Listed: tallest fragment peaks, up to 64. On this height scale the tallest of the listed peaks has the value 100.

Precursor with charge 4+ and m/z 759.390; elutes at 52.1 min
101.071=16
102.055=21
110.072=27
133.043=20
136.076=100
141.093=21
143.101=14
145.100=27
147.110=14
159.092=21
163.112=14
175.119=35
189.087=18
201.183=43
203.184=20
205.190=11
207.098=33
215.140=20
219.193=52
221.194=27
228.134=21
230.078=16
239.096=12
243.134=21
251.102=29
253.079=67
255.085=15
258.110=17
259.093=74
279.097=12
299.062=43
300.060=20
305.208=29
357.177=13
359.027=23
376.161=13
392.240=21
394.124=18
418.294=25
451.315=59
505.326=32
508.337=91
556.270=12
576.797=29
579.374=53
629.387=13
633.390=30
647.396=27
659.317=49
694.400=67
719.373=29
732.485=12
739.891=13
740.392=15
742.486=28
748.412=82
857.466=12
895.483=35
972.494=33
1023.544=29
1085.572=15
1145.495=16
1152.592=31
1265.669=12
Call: [iTRAQ8plex]-SIQDFQELNVDNIELN[Deamidated]YDAGK[iTRAQ8plex] (confidence 0.95)
Mods: an iTRAQ 8-plex tag on the N-terminus, deamidation on N16 and an iTRAQ 8-plex tag on K21; Calculated monoisotopic mass: 3033.5392 Da; Intensity explained: 41%; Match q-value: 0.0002; Source protein: Fibronectin type-III domain-containing protein (C7M84_009145, A0A3R7PHX2); Residues: 1442-1462; Taxon: Penaeus vannamei; Residues the ladder does not order: N9-E14
Ion assignments: 136.076 -> imm Y; 508.337 -> y2; 748.412 -> b4; 694.400 -> y4; 451.315 -> y1; 579.374 -> y3; 895.483 -> b5; 972.494 -> y6; 505.326 -> b2; 1152.592 -> b7; 633.390 -> b3; 1023.544 -> b6; 102.055 -> imm E; 392.240 -> b1; 394.124 -> internal N[Deamidated]YD; 101.071 -> imm Q; 1085.572 -> y7; 357.177 -> internal IQD; 1265.669 -> b8; 857.466 -> y5

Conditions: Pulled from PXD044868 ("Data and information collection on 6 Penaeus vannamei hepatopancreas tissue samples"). Source organism: Penaeus vannamei. Conditions of this sample: material: hepatopancreas; treatment: white spot syndrome virus infection; time: 12 h post infection. Digestion protease: trypsin. Run on Q Exactive HF.